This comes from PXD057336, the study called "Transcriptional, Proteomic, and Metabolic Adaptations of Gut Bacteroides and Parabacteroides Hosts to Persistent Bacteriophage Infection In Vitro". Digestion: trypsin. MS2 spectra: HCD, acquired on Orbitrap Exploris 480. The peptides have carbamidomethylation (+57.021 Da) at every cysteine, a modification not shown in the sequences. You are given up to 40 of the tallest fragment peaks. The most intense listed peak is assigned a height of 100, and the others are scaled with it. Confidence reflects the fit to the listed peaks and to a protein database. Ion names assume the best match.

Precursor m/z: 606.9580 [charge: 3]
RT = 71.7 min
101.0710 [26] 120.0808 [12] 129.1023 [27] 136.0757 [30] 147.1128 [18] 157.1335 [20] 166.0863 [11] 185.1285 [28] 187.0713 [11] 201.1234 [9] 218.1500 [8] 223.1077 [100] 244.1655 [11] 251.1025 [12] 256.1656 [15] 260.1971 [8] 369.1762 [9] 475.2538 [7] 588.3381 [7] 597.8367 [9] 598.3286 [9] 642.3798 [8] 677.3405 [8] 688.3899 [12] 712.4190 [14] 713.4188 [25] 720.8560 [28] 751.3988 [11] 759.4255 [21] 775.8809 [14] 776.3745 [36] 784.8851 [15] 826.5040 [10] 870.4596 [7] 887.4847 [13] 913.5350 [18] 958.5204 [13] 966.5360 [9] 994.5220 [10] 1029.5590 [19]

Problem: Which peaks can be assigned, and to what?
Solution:
147.1128  y1 +K
218.1500  y2 +A
475.2538  y4 +EQ
588.3381  y5 +I
751.3988  y6 +Y
994.5220  y8 +DK
677.3405  y11²⁺ +MDI
720.8560  y12²⁺ +S
784.8851  y13²⁺ +Q
251.1025  b2 +SY
129.1023  y1-H2O
201.1234  y2-NH3
775.8809  y13-H2O²⁺
776.3745  y13-NH3²⁺
223.1077  a2
101.0710  imm(Q)
136.0757  imm(Y)

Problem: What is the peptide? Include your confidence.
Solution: SYQSMDIDKYIEQAK
Estimated confidence: confident, 99%
Next best: nothing close
Probable second peptide in the scan: LAAAQAAIEDLK (2+, m/z 607.34): b2 185.1285, b3 256.1656, y2 260.1971, y6 688.3899, y7 759.4255, y8 887.4847, y9 958.5204, y10 1029.5590